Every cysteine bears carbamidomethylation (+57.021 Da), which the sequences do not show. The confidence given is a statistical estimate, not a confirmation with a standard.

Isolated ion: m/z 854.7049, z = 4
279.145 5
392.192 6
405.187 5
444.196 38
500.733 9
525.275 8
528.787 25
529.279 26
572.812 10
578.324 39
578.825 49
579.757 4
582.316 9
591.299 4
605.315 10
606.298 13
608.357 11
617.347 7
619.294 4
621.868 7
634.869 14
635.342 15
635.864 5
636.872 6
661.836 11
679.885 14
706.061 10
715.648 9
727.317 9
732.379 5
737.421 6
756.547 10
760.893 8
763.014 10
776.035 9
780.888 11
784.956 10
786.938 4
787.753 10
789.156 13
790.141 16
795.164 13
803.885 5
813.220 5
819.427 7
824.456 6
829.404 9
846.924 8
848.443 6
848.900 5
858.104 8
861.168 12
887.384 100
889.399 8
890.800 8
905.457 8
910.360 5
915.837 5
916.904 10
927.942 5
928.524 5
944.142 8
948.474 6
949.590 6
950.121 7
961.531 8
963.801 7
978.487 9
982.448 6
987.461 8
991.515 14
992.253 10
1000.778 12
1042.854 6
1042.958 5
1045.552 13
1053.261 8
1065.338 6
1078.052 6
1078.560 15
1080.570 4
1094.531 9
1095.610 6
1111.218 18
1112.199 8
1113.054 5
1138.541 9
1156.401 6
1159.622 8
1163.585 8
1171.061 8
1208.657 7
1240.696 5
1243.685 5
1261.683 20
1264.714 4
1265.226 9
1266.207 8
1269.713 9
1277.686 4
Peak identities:
444.196,y9++
500.733,y10++
572.812,b11-H2O++
635.342,int PPLPTE
679.885,b13++
732.379,b7-NH3
760.893,y15++
784.956,b15++
824.456,b16-H2O++
887.384,y9
982.448,y10-H2O
1045.552,b20++
1078.052,y21++
1208.657,b23++
1243.685,b12-H2O
1261.683,b12
1265.226,b24++
1277.686,y25++
Peptide candidates: {"AKPAFYAIVNSVPPLPTEPPVQVIPGDVN[Deamidated]GDGR": 0.35}

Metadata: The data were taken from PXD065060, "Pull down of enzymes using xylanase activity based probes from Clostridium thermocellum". The sample material stems from Acetivibrio thermocellus DSM 2360. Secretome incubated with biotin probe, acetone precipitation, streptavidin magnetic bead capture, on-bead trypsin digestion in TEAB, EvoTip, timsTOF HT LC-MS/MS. Conditions of this sample: strain: DSM 2360; material: secretome; medium: MTC medium with cellobiose. The sample was digested using trypsin. Measurements were performed with timsTOF HT as the instrument.